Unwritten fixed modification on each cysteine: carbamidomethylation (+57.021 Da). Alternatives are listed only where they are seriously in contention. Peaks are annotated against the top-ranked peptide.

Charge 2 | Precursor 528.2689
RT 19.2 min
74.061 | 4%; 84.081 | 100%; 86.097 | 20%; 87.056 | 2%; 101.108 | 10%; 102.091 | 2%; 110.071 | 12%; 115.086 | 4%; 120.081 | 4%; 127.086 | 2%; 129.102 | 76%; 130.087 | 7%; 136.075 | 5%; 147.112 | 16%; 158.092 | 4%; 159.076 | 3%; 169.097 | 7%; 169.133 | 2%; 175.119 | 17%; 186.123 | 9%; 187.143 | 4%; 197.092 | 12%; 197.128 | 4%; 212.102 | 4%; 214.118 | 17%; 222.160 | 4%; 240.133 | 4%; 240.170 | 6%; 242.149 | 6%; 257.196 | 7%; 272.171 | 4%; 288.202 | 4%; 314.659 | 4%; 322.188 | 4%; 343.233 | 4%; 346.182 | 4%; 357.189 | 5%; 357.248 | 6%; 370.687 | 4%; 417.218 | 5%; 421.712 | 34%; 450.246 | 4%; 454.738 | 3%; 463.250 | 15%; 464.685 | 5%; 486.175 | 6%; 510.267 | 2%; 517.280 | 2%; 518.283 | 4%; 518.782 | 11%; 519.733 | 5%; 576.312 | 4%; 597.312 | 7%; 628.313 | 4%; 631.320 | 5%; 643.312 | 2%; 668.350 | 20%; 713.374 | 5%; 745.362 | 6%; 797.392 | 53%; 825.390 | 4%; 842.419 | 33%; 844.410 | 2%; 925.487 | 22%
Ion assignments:
m/z 147.112: y1
m/z 357.248: y3
m/z 517.280: y4
m/z 631.320: y5
m/z 745.362: y6
m/z 842.419: y7
m/z 421.712: y7++
m/z 214.118: b2
m/z 129.102: y1-H2O
m/z 130.087: y1-NH3
m/z 825.390: y7-NH3
m/z 197.092: b2-NH3
m/z 186.123: a2
m/z 486.175: int(PNNC)
m/z 84.081: imm(K-NH3)
m/z 86.097: imm(L/I)
m/z 87.056: imm(N)
m/z 101.108: imm(K)
Plausible peptides:
  VNPNNCPLK, probability 99%
Modified residues: only the fixed ones
Molecular formula: C44H74N14O14S
Precursor mass error: +0.3 ppm
Intensity explained: 54%
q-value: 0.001
Species: Nasonia vitripennis
Residues whose order the peaks leave open: V1-N2, P7-L8

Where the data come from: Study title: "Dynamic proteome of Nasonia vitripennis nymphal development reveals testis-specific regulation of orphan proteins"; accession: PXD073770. The specimen is from Nasonia vitripennis. Protein digestion was performed with trypsin. Spectra from Q Exactive HF.